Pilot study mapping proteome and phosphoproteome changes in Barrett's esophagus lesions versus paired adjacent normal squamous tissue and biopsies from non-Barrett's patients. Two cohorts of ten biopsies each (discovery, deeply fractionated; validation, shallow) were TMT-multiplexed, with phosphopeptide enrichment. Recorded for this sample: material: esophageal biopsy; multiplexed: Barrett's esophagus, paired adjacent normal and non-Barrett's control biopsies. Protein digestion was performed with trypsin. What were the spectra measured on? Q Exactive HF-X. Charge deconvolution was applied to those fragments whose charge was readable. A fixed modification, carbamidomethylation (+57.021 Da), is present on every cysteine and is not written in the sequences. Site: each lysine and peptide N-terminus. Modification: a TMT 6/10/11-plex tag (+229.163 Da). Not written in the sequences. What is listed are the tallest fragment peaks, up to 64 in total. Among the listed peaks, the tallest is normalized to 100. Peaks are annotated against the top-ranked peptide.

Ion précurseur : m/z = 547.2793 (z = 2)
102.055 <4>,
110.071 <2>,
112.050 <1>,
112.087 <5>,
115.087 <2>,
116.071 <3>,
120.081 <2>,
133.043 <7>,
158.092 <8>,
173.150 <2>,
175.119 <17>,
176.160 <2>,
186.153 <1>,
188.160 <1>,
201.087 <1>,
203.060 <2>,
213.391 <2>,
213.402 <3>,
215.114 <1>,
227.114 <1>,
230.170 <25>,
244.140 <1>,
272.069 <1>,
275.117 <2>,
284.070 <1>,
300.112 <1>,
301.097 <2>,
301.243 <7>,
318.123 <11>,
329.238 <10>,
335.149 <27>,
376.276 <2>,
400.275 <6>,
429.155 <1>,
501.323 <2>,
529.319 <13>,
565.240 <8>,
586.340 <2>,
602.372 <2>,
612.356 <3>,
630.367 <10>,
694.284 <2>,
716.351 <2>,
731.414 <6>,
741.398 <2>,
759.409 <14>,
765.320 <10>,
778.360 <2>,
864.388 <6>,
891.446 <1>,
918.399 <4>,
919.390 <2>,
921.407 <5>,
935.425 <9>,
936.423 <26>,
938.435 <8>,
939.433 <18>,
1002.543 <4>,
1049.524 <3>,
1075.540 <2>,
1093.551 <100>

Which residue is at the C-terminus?
Residue: arginine (R).

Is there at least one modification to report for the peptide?
No, there is none to report.

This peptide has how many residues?
A total of 7 residues.

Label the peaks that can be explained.
1093.551 (precursor), 335.149 (y2), 230.170 (whole tag), 175.119 (y1), 759.409 (b5), 529.319 (b3), 318.123 (y2-NH3), 765.320 (y6), 630.367 (b4), 329.238 (b1), 158.092 (y1-NH3), 565.240 (y4), 133.043 (imm C(cam)), 301.243 (a1), 400.275 (b2), 731.414 (a5), 112.087 (imm R-NH3), 102.055 (imm E), 612.356 (b4-H2O), 741.398 (b5-H2O), 501.323 (a3), 602.372 (a4), 694.284 (y5)

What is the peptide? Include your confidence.
VAETECR, very strong, 99%